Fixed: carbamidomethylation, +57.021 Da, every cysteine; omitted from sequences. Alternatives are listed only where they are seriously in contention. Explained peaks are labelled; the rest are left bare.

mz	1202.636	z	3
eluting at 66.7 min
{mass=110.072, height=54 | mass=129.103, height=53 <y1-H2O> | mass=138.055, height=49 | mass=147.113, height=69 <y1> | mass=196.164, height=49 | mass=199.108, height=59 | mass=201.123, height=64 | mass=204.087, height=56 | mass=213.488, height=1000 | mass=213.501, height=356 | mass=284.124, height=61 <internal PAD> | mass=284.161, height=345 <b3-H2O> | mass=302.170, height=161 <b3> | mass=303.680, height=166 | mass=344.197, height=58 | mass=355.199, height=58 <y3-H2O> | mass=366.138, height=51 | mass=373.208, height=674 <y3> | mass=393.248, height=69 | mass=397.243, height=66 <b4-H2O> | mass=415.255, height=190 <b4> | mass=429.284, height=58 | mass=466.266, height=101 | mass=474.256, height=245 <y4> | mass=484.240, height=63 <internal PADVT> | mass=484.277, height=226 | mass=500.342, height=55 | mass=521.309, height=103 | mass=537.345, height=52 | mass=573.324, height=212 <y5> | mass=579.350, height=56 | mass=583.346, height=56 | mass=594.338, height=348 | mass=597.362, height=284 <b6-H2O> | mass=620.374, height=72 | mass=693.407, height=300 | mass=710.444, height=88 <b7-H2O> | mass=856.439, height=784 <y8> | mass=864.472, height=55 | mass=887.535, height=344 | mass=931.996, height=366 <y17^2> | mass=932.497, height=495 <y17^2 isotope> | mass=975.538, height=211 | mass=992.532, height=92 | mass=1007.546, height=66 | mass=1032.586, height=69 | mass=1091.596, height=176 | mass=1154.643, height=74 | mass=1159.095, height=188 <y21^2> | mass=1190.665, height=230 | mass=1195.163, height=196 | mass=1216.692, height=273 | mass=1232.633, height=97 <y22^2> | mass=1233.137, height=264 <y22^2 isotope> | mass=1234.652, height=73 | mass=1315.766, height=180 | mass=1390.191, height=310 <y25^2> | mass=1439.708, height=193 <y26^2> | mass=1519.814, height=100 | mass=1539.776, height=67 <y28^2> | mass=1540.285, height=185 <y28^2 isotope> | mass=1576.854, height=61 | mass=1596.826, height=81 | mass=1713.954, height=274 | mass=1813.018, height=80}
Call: TSLILSLVGEEFPEEVPPRAEEITIPADVTPEK
Match confidence: fairly high
Modified residues: none; Formula: C162H261N37O55; Monoisotopic mass: 3604.8764 Da; From protein: Mitochondrial Rho GTPase 2 (RHOT2, Q8IXI1); Position in protein: 18-50; Neutral mass: 3604.886 Da; Order taken from the database: T1-L3, S6-L7, G9-E11, P13-V16, P17-I25, P26-D28, P31-E32

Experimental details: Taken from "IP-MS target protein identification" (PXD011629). Conditions of this sample: material: SDS-PAGE gel band of immunoprecipitate; treatment: immunoprecipitation with monoclonal antibody; extract: antibody pull-down, in-gel digest. Peptides were produced with trypsin as the protease. Fragmentation was carried out by HCD.